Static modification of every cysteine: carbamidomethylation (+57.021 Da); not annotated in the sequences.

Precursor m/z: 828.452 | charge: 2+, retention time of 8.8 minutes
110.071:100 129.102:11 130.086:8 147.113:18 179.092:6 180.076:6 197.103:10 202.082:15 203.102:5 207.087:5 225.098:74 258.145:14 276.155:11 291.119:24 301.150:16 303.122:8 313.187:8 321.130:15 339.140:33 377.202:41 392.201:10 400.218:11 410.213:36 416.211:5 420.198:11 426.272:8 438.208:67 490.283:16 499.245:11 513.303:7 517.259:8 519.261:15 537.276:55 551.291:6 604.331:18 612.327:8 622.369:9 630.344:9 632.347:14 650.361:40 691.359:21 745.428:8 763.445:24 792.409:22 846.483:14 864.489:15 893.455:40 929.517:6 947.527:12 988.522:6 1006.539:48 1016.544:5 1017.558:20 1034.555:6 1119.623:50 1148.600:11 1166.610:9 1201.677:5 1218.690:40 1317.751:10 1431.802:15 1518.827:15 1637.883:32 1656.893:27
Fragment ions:
ion	m/z
imm. H	110.071
y1-H2O	129.102
y1-NH3	130.086
y1	147.113
a2	197.103
int SN	202.082
int TT	203.102
b2-H2O	207.087
b2	225.098
y2-H2O	258.145
y2	276.155
int SNV	301.150
int NVV	313.187
b3-H2O	321.130
b3	339.140
y3	377.202
int SNVV	400.218
a4	410.213
int TSNI	416.211
b4-H2O	420.198
int NVVI	426.272
b4	438.208
y4	490.283
b5-H2O	519.261
b5	537.276
y5	604.331
a6	622.369
b6-H2O	632.347
b6	650.361
y6	691.359
b7-H2O	745.428
b7	763.445
y7	792.409
b8-H2O	846.483
b8	864.489
y8	893.455
b9-H2O	947.527
y9-H2O	988.522
y9	1006.539
b10-H2O	1034.555
y10	1119.623
b11-H2O	1148.600
b11	1166.610
y11	1218.690
y12	1317.751
y13	1431.802
y14	1518.827
Match: HSNVVILTTSNITEK [secure]
Modified residues: none; Elemental formula: C71H122N20O25; Calculated monoisotopic mass: 1654.8890 Da; Matched intensity: 84%; Bonds covered: 14 of 14; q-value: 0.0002; Precursor neutral mass: 1654.889 Da; Stretches of unproven order: none

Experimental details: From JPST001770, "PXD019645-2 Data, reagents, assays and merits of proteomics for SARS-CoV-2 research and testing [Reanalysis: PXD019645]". The digesting enzyme was trypsin. Instrument of acquisition: Orbitrap Fusion Lumos.